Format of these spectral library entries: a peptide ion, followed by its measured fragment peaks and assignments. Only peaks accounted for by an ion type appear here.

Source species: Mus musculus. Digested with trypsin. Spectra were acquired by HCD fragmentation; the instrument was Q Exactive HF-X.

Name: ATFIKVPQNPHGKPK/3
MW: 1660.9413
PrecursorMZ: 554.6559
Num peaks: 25
120.081 27 imm F
129.102 100 y1-H2O
130.086 16 y1-NH3
145.097 15 a2
147.113 22 y1
155.082 9 b2-H2O
173.092 8 b2
226.153 7 y2-H2O
244.165 11 y2
283.177 13 internal GKP
302.149 20 b3-H2O
320.162 8 b3
332.201 8 y6^2
488.320 10 internal FIKV
497.292 6 y13^3
501.779 29 y9^2
548.980 13 precursor-NH3^3
551.311 12 y10^2
566.339 9 y5
608.333 7 b11-H2O^2
615.355 16 y11^2
663.391 12 y6
671.903 8 y12^2
777.440 7 y7
1002.534 19 y9
Conf.: 99%

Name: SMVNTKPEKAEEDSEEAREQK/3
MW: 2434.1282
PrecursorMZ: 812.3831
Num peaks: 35
191.085 44 a2
214.119 8 internal VN
219.079 53 b2
230.149 5 internal TK
258.143 7 y2-NH3
275.170 7 y2
318.147 14 b3
432.189 6 b4
488.737 13 y8^2
533.240 7 b5
534.782 6 b10-H2O^2
631.346 13 y5
706.665 7 y18^3
706.997 13 y18^3 M+1
730.332 7 b13^2
760.387 15 y6
774.847 12 y13^2
783.368 6 y20^3
806.387 22 precursor-H2O^3
806.717 38 precursor-NH3^3
878.894 12 y15-H2O^2
887.906 100 y15^2
889.421 19 y7
943.437 5 y16-NH3^2
951.954 24 y16^2
976.464 29 y8
1002.483 20 y17^2
1050.976 11 y18-NH3^2
1059.499 31 y18^2
1091.496 20 y9
1100.514 7 y19-NH3^2
1109.030 23 y19^2
1220.539 10 y10
1420.603 6 y12
1774.797 8 y15
Conf.: 99%

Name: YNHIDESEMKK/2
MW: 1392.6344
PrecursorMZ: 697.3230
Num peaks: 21
110.071 16 imm H
129.102 100 y1-H2O
130.086 12 y1-NH3
136.076 4 imm Y
147.113 24 y1
275.207 9 y2
376.183 11 y6^2
398.150 5 b3-NH3
406.250 5 y3
415.172 18 b3
528.256 7 b4
558.773 22 y9^2
615.798 8 y10^2
622.326 5 y5
688.328 11 precursor-H2O^2
688.816 12 precursor-NH3^2
866.389 17 y7
979.471 15 y8
988.414 5 b8
1116.529 7 y9
1119.447 5 b9
Conf.: 99%

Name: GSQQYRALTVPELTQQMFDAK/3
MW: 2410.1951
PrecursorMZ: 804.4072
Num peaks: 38
199.107 17 internal PE-CO
201.123 5 y2-NH3
218.149 18 y2
227.102 40 internal PE
257.124 5 internal QQ
333.177 11 y3
340.187 15 internal PEL
441.235 6 internal PELT
480.246 15 y4
494.251 9 b9-H2O^2
503.257 8 b9^2
543.788 9 b10-H2O^2
569.292 6 internal PELTQ
611.282 16 y5
645.312 7 y11-H2O^2
645.809 8 y11-NH3^2
654.317 48 y11^2
697.353 9 internal PELTQQ
720.337 6 b6
721.336 7 y6-H2O
722.323 10 y6-NH3
739.341 16 y6
791.379 7 b7
867.401 18 y7
904.457 13 b8
968.449 40 y8
977.508 7 a9
987.499 34 b9-H2O
1005.510 45 b9
1076.581 50 a10
1081.536 28 y9
1086.557 5 b10-H2O
1104.577 100 b10
1210.578 18 y10
1289.610 5 y11-H2O
1290.600 6 y11-NH3
1307.631 78 y11
1330.673 10 b12
Conf.: 99%